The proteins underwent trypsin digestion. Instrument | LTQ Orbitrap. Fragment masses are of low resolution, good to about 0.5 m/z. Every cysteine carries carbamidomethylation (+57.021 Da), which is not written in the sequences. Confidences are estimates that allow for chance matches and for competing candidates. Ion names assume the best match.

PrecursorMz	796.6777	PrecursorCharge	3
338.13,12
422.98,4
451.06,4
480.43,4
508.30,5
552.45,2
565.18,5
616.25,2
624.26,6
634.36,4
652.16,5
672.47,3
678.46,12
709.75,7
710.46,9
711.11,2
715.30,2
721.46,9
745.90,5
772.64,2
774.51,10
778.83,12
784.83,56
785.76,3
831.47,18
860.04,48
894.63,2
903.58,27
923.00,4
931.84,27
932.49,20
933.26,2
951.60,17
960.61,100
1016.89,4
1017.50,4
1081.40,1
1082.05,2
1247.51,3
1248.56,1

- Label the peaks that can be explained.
  b3-18 = 338.13; y10^2+ = 480.43; b5-18 = 508.30; y12^2+ = 552.45; b6-18 = 565.18; y5 = 616.25; y14^2+ = 624.26; b16-18^2+ = 634.36; b7-18 = 652.16; y25^3+ = 678.46; y16^2+ = 710.46; b18^2+ = 715.30; y26^3+ = 721.46; y17^2+ = 745.90; y18^2+ = 774.51; y20^2+ = 831.47; y21^2+ = 860.04; y22^2+ = 903.58; y23-18^2+ = 923.00; y23^2+ = 931.84; y24-18^2+ or b12-18 = 951.60; y24^2+ = 960.61; y25^2+ = 1016.89; y14 = 1247.51; y14 M+1 = 1248.56

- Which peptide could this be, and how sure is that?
  EPELGGSGGGGAGDGSGSGGGGDSEKPR
ID confidence: 0.99

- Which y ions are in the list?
  y5, y10, y12, y14, y16, y17, y18, y20, y21, y22, y23, y24, y25 and y26.

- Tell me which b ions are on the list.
  b18.

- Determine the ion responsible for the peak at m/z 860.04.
  m/z 860.04 is assigned as y21^2+, that is, the last 21 residues (GGGGAGDGSGSGGGGDSEKPR), charge 2+.